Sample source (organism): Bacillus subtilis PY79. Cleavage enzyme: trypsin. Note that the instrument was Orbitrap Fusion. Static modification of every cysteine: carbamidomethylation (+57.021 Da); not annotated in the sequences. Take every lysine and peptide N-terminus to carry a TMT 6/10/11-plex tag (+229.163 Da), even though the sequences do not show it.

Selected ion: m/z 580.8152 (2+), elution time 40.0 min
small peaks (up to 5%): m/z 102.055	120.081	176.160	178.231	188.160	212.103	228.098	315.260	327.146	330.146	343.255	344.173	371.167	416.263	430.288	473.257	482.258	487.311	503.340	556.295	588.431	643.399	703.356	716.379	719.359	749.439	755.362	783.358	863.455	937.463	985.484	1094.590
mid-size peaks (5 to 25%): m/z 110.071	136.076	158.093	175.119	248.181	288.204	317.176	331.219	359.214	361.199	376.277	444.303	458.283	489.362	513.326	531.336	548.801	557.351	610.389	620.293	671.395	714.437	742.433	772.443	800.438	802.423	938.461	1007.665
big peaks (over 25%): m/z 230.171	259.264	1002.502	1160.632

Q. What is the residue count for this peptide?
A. 7 amino acid residues.

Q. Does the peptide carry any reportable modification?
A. Modifications to report: none.

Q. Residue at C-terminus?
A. The residue is arginine (R).

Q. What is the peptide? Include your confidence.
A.
1. EVVNEWR, 99%

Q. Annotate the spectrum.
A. 175.119 [y1]; 361.199 [y2]; 703.356 [y5]; 802.423 [y6]; 359.214 [b1]; 458.283 [b2]; 557.351 [b3]; 671.395 [b4]; 800.438 [b5]; 158.093 [y1-NH3]; 344.173 [y2-NH3]; 331.219 [a1]; 430.288 [a2]; 643.399 [a4]; 772.443 [a5]; 1160.632 [p]; 102.055 [immonium E]; 230.171 [whole tag]